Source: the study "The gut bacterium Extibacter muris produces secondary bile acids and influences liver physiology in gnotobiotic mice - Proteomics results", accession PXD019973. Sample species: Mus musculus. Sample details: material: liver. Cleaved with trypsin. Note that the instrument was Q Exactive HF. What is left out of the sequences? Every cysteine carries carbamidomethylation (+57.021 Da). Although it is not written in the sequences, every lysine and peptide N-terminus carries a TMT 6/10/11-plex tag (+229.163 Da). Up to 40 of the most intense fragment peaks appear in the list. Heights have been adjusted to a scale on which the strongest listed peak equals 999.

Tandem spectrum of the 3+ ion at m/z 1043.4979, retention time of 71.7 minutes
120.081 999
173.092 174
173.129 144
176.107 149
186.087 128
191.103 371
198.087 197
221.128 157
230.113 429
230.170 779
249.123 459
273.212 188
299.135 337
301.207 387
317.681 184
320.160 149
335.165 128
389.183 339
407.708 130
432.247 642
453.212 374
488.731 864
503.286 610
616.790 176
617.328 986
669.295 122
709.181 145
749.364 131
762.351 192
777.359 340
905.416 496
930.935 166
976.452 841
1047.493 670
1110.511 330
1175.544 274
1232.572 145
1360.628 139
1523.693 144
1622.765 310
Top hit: AMANCQAAQGQYVHTGSSGAAATQSLFTA - firm
Molecular formula: C128[13C]4H207N38[15N]O45S2
Error: +2.1 ppm
Cleavages seen: 16 of 28
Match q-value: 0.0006
Taxon: Mus musculus
Precursor neutral mass: 3127.472 Da
Explained peaks: 191.103 [y2] | 301.207 [b1] | 432.247 [b2] | 503.286 [b3] | 617.328 [b4] | 777.359 [b5] | 905.416 [b6] | 976.452 [b7] | 1047.493 [b8] | 1175.544 [b9] | 1232.572 [b10] | 1360.628 [b11] | 1523.693 [b12] | 1622.765 [b13] | 930.935 [b15(2+)] | 1110.511 [b20(2+)] | 173.092 [y2-H2O] | 320.160 [y3-H2O] | 273.212 [a1] | 749.364 [a5] | 186.087 [AN internal] | 221.128 [FT-CO internal] | 230.113 [TQ internal] | 249.123 [FT internal] | 120.081 [imm F] | 230.170 [intact tag]